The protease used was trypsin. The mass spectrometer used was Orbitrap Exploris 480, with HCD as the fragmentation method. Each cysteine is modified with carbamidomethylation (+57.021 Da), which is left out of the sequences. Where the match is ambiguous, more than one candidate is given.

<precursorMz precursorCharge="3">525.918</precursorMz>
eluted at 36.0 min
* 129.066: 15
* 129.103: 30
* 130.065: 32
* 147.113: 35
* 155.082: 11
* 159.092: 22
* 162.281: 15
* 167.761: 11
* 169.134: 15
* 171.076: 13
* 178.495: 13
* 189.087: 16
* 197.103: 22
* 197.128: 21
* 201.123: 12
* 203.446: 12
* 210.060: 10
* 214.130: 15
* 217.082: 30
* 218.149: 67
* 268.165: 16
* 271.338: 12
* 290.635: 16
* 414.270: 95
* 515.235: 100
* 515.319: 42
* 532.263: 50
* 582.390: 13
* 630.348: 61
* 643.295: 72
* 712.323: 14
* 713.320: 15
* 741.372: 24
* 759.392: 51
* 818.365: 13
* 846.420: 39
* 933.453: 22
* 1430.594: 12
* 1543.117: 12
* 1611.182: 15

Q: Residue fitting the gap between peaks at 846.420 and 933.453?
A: The interval measures 87.033 and matches serine (S), residue mass 87.032.

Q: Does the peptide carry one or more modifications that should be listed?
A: No, none to report.

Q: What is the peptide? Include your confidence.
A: GRWDQSSEDTPVAK, probability 99%

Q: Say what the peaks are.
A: 129.103 y1-H2O, 147.113 y1, 159.092 imm W, 169.134 PV-CO internal, 189.087 SE-CO internal, 197.103 b2-NH3, 197.128 PV internal, 201.123 y2-NH3, 214.130 b2, 217.082 SE internal, 218.149 y2, 268.165 PVA internal, 414.270 y4, 515.235 b4, 515.319 y5, 630.348 y6, 643.295 b5, 712.323 b6-H2O, 741.372 y7-H2O, 759.392 y7, 846.420 y8, 933.453 y9